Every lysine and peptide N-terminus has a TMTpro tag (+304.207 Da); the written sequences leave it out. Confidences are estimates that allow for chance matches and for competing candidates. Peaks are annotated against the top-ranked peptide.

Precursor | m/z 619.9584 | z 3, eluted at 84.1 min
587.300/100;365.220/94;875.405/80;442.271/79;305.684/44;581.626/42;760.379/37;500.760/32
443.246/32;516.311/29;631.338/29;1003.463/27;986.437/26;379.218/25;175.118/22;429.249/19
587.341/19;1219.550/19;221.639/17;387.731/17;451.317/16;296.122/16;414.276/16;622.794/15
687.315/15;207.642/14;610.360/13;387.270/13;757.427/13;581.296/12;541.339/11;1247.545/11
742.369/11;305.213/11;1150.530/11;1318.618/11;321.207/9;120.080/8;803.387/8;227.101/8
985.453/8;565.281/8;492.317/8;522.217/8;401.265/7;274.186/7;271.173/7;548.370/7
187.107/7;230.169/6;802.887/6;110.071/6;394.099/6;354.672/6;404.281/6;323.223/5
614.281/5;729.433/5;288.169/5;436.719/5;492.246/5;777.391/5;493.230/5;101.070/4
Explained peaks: 175.118 = y1 +R; 274.186 = y2 +V; 387.270 = y3 +I; 516.311 = y4 +E; 631.338 = y5 +D; 760.379 = y6 +E; 875.405 = y7 +D; 1003.463 = y8 +Q; 1150.530 = y9 +F; 442.271 = b1 +H; 221.639 = b1²⁺; 541.339 = b2 +V; 271.173 = b2²⁺; 354.672 = b3²⁺ +S(ph); 742.369 = y6-H2O; 985.453 = y8-H2O; 986.437 = y8-NH3; 493.230 = y8-H2O²⁺; 1219.550 = y10-H3PO4; 1318.618 = y11-H3PO4; 610.360 = b3-H3PO4; 305.684 = b3-H3PO4²⁺; 757.427 = b4-H3PO4; 379.218 = b4-H3PO4²⁺; 443.246 = b5-H3PO4²⁺; 500.760 = b6-H3PO4²⁺; 565.281 = b7-H3PO4²⁺; 622.794 = b8-H3PO4²⁺; 687.315 = b9-H3PO4²⁺; 414.276 = a1; 587.300 = precursor-H3PO4³⁺; 614.281 = precursor-NH3³⁺; 101.070 = imm. Q; 110.071 = imm. H; 120.080 = imm. F; 305.213 = cleaved tag
Leading candidate: HVS(ph)FQDEDEIVR (99%)
PTMs: phosphorylation on S3
Share of listed intensity explained: 68%
Measured neutral mass: 1856.853 Da

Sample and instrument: The sample: fraction: 5. Digest: trypsin. The technique used to fragment the peptides was HCD.